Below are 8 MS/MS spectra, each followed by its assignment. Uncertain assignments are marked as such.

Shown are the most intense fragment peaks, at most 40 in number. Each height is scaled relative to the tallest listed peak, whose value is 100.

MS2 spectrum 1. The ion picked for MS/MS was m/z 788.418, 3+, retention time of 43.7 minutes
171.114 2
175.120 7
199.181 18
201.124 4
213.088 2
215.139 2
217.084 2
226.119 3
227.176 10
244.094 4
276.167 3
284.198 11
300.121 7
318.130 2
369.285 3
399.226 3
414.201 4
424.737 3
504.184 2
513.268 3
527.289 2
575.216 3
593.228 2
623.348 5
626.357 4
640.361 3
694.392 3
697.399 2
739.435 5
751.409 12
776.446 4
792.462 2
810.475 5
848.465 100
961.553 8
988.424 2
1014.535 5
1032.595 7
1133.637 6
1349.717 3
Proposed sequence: IIGLDQVAGM(+15.99)SETALPGAFK(+72.02)TR
Probability: 0.75
Peak labels: {"internal IG": 171.114, "y1": 175.120, "a2": 199.181, "internal SE": 217.084, "internal PGA": 226.119, "b2": 227.176, "internal DQ": 244.094, "y2": 276.167, "b3": 284.198, "internal SET-H2O": 300.121, "internal SET": 318.130, "internal IGLD": 399.226, "internal GLDQ": 414.201, "y7²⁺": 424.737, "y4": 623.348, "b6": 640.361, "y5": 694.392, "b7": 739.435, "y6": 751.409, "b8-H2O": 792.462, "b8": 810.475, "y7": 848.465, "y8": 961.553, "b10": 1014.535, "y9": 1032.595, "y10": 1133.637, "y12": 1349.717}

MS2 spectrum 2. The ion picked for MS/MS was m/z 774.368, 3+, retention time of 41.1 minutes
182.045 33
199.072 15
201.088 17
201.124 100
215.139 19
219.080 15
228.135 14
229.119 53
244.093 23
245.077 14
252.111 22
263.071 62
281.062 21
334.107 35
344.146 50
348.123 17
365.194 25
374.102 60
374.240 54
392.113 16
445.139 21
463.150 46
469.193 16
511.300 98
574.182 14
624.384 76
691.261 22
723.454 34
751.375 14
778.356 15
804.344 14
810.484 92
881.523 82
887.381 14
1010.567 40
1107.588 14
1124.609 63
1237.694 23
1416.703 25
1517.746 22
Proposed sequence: VEDM(+15.99)AELTC(+47.98)LNEASVLHNLR
Probability: 0.30
Peak labels: {"a2": 201.124, "b2": 229.119, "internal DM(+15.99)A": 334.107, "b3": 344.146, "internal M(+15.99)AE": 348.123, "internal LHN": 365.194, "internal EDM(+15.99)-H2O": 374.102, "internal EDM(+15.99)": 392.113, "internal EDM(+15.99)A": 463.150, "b6": 691.261, "b7": 804.344, "b8-H2O": 887.381, "y12": 1416.703, "y13": 1517.746}

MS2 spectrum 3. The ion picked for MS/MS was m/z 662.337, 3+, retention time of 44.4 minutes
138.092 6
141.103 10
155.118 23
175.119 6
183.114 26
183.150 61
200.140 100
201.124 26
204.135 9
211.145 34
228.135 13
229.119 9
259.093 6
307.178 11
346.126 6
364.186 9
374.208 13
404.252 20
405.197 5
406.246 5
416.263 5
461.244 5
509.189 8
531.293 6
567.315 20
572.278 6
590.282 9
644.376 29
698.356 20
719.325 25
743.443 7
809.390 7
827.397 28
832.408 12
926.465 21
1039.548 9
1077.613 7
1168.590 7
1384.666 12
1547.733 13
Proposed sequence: NLPIYSEEIVEMYK(+72.02)GK
Probability: 0.75
Peak labels: {"internal LP-CO": 183.150, "a2": 200.140, "internal VE-CO": 201.124, "y2": 204.135, "internal LP": 211.145, "b2": 228.135, "internal VE": 229.119, "internal EE": 259.093, "b3-H2O": 307.178, "internal SEE": 346.126, "internal YK(+72.02)": 364.186, "internal PIY": 374.208, "y3": 404.252, "y6-H2O²⁺": 405.197, "internal PIYS": 461.244, "internal YSEE": 509.189, "y4": 567.315, "internal PIYSE": 590.282, "y5": 698.356, "internal PIYSEE": 719.325, "y6-H2O": 809.390, "y6": 827.397, "y7": 926.465, "y8": 1039.548, "y9": 1168.590, "y11": 1384.666, "y12": 1547.733}

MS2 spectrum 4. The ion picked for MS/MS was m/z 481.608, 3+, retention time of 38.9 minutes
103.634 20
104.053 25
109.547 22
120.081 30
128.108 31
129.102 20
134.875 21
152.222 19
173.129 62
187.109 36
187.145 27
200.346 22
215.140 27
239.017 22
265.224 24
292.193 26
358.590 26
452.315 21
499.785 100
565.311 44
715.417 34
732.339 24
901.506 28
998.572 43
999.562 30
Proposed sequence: VTIMPK(+58.01)DIQLAR
Probability: 0.40
Peak labels: {"imm(M)": 104.053, "a2": 173.129, "internal TI-CO": 187.145, "internal TI": 215.140, "y8²⁺": 499.785, "y9²⁺": 565.311, "y6": 715.417, "y8": 998.572}

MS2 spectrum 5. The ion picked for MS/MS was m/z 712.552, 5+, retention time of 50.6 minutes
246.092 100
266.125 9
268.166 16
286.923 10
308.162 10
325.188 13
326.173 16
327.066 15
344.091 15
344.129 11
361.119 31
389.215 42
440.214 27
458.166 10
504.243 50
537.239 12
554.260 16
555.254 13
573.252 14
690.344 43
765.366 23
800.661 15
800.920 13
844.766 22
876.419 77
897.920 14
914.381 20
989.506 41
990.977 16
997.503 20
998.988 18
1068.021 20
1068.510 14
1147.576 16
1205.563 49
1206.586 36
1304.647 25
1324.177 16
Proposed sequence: NMDPLNDNIATLLHQSSDKFVSELWK(+58.01)DVDR
Probability: 0.40
Peak labels: {"b2": 246.092, "internal HQ": 266.125, "internal PLN": 325.188, "internal DPL": 326.173, "b3-NH3": 344.091, "internal MDP": 344.129, "b3": 361.119, "y3": 389.215, "internal DPLN": 440.214, "b4": 458.166, "y4": 504.243, "internal PLNDN": 554.260, "y5": 690.344, "y21³⁺": 844.766, "y6": 876.419, "y7": 989.506, "y16²⁺": 998.988, "y10": 1304.647}

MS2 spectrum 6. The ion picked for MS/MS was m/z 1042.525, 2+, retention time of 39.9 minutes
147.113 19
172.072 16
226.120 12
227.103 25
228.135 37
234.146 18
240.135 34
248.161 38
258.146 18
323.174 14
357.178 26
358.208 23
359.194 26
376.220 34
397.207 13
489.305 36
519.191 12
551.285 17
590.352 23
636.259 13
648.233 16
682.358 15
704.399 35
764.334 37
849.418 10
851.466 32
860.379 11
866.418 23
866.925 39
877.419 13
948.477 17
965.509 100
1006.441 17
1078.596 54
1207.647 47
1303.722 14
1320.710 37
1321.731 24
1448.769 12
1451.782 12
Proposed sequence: VQEKC(+47.98)QLEINFNTLQTK
Probability: 0.80
Peak labels: {"y1": 147.113, "b2": 228.135, "internal EK-H2O": 240.135, "y2": 248.161, "internal EK": 258.146, "b3": 357.178, "y3-H2O": 358.208, "y3-NH3": 359.194, "y3": 376.220, "y4": 489.305, "y5": 590.352, "b5": 636.259, "y6": 704.399, "b6": 764.334, "a7": 849.418, "y7": 851.466, "b7-NH3": 860.379, "b7": 877.419, "y8-NH3": 948.477, "y8": 965.509, "b8": 1006.441, "y9": 1078.596, "y10": 1207.647, "y11": 1320.710, "y12": 1448.769}

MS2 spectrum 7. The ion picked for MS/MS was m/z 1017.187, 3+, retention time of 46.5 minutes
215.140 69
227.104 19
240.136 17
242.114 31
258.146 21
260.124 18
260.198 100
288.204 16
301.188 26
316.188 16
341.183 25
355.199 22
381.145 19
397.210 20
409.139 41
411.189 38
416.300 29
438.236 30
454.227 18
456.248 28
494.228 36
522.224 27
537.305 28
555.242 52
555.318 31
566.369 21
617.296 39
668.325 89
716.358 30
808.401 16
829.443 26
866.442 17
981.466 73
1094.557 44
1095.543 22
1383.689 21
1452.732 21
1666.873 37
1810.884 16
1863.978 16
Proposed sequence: TLTGTVIDSGDGVTHVIPVAEGYVIGSC(+47.98)IK
Probability: 0.40
Peak labels: {"b2": 215.140, "internal GTV-H2O": 240.136, "internal TGT-H2O": 242.114, "internal GTV": 258.146, "internal TGT": 260.124, "y2": 260.198, "b3": 316.188, "b4-H2O": 355.199, "internal PVAE": 397.210, "internal IGSC(+47.98)": 409.139, "y3": 411.189, "b5-H2O": 456.248, "y5": 555.242, "b6-H2O": 555.318, "internal PVAEGY": 617.296, "y6": 668.325, "y13": 1383.689, "b17": 1666.873}

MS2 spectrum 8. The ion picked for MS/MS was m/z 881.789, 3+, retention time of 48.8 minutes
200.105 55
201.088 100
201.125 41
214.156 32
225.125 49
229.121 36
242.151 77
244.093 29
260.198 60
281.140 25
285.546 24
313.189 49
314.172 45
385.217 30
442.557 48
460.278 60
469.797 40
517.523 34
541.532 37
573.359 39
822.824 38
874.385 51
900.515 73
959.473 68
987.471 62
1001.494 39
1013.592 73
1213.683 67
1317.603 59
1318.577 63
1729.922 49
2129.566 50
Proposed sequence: (+27.99)-KLEGDSTDLSDQIAELQAQIAELK
Probability: 0.15
Next best: KLEGDS(+27.99)TDLSDQIAELQAQIAELK [0.10]; KLEGDST(+27.99)DLSDQIAELQAQIAELK [0.05]
The site of the modification is ambiguous.
Peak labels, taking the likeliest candidate: {"y2": 260.198, "internal QIA": 313.189, "internal IAE": 314.172, "y4": 460.278, "y5": 573.359, "b8": 874.385, "y8": 900.515, "a9": 959.473, "b9": 987.471, "y9": 1013.592, "y11": 1213.683, "b12": 1317.603}

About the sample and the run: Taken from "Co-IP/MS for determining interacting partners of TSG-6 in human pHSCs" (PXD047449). organism=Homo sapiens. Recorded for this sample: material: primary hepatic stellate cells; treatment: vehicle (PBS); time: 1 h; extract: anti-His tag co-immunoprecipitation. Proteolytic enzyme: trypsin. Mass spectrometer: Orbitrap Fusion. Fragmentation method: HCD.